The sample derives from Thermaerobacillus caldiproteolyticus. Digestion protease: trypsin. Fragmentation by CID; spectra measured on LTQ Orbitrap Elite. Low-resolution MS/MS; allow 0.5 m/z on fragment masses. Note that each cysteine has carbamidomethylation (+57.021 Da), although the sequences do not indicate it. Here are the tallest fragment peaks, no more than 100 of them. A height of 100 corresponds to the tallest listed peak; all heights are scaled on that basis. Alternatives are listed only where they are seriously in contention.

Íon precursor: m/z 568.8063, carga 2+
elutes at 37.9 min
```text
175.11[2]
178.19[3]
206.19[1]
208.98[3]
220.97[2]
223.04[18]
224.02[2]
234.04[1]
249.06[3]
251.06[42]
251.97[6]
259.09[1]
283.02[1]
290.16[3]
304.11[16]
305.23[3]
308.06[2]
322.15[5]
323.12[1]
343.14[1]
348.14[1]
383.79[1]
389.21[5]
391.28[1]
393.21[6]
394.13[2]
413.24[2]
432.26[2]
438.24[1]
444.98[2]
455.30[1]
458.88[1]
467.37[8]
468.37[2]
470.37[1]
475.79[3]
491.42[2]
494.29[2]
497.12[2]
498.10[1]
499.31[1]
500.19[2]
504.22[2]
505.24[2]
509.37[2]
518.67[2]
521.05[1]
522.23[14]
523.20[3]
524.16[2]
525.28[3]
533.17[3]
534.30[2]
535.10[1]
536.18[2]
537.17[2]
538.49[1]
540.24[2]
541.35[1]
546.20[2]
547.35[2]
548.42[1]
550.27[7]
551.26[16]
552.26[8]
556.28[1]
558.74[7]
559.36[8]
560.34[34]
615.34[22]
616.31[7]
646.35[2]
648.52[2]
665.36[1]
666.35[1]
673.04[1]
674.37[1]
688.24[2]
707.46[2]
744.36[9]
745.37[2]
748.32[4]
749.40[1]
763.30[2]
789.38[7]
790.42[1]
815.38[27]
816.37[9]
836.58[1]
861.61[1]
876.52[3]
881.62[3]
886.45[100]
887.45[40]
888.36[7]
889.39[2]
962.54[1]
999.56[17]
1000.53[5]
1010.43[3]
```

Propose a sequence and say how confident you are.
HLAAEPELTR
Confidence: 99%

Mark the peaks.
{"223.04": "a(2)", "251.06": "b(2)", "304.11": "b(3)-H2O", "322.15": "b(3)", "389.21": "y(3)", "393.21": "b(4)", "394.13": "b(4) isotope", "522.23": "b(5)", "523.20": "b(5) isotope", "615.34": "y(5)", "616.31": "y(5) isotope", "744.36": "y(6)", "745.37": "y(6) isotope", "748.32": "b(7)", "749.40": "b(7) isotope", "815.38": "y(7)", "816.37": "y(7) isotope", "886.45": "y(8)", "887.45": "y(8) isotope", "999.56": "y(9)", "1000.53": "y(9) isotope"}